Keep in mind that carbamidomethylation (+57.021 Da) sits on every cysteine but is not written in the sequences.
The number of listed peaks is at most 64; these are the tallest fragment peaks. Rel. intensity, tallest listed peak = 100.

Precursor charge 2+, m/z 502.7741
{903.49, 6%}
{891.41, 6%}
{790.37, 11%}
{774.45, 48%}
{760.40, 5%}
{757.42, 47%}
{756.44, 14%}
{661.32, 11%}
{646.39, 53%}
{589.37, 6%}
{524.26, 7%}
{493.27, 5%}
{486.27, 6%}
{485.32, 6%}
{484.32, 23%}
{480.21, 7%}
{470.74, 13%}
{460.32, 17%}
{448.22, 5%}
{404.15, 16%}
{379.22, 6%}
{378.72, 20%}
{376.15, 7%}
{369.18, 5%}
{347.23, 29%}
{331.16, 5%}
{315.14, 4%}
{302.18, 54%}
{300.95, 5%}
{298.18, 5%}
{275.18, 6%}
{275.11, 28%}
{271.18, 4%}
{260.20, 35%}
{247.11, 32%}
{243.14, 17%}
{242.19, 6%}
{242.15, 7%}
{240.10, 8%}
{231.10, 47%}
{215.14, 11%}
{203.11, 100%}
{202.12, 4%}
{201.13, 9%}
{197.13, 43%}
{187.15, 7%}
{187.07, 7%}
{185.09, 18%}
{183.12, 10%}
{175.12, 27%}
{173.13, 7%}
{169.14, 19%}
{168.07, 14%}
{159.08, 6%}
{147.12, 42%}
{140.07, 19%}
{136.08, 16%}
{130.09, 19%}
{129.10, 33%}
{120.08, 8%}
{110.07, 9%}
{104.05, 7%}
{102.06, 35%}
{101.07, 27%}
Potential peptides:
  TEQGELSLK, probability 99%
Molecular formula: C42H73N11O17
Mass error: +15.0 ppm
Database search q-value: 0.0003
Species: Brochothrix thermosphacta
Precursor neutral mass: 1003.534 Da
Stretches of unproven order: none
Annotated peaks:
| m/z | ion |
|---|---|
| 147.12 | y1 |
| 260.20 | y2 |
| 347.23 | y3 |
| 460.32 | y4 |
| 589.37 | y5 |
| 646.39 | y6 |
| 774.45 | y7 |
| 903.49 | y8 |
| 231.10 | b2 |
| 129.10 | y1-H2O |
| 130.09 | y1-NH3 |
| 242.19 | y2-H2O |
| 756.44 | y7-H2O |
| 757.42 | y7-NH3 |
| 378.72 | y7-H2O^2+ |
| 203.11 | a2 |
| 331.16 | a3 |
| 159.08 | internal GE-CO |
| 173.13 | internal LS-CO |
| 183.12 | internal LS-H2O |
| 187.07 | internal GE |
| 201.13 | internal LS |
| 215.14 | internal EL-CO |
| 243.14 | internal EL |
| 315.14 | internal EQG |
| 101.07 | immonium Q |
| 102.06 | immonium E |

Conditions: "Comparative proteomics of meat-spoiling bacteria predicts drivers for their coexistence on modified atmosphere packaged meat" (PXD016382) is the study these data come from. Sample details: material: bacterial cells; medium: meat simulation medium; time: exponential growth phase. The enzyme used for digestion was trypsin. The fragmentation method was HCD, and the measurements were made on Q Exactive HF-X.